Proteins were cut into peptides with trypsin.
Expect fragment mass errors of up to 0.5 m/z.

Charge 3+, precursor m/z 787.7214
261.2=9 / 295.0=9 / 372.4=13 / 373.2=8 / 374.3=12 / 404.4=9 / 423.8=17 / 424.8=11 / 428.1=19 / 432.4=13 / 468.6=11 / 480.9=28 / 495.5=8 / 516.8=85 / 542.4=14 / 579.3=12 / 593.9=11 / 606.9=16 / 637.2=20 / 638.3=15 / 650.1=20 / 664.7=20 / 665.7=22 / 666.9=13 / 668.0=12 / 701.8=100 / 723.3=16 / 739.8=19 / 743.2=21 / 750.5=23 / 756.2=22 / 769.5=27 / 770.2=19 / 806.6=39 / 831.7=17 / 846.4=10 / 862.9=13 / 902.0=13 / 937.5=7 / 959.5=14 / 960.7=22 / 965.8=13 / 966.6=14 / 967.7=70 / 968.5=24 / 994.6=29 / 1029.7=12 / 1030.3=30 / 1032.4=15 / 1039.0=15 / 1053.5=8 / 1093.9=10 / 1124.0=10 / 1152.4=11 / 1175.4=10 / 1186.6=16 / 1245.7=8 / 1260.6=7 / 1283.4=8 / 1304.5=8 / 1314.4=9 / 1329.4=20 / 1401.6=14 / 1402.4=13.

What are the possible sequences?
* RVGDPPQPLPEE(me)PM(ox)EVQGAER - good

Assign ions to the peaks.
b4 = 428.1, y4 = 432.4, b9^2 = 480.9, y9^2 = 516.8, b11^2 = 593.9, b12^2 = 665.7, b7 = 750.5, y7-18 = 770.2, y14^2 = 806.6, b9 = 960.7, b17^2 = 965.8, y17^2 = 967.7, b19^2 = 1029.7, y9 = 1032.4, y19^2 = 1053.5, b20^2 or y20-18^2 = 1093.9, y10 = 1175.4, b11 = 1186.6, y11 = 1304.5, y12 = 1401.6, y12 13C = 1402.4

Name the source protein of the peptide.
Large proline-rich protein BAG6 (BAG6, P46379), residues 942 to 962.

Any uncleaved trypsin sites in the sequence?
The enzyme failed to cut after R1, giving a count of 1.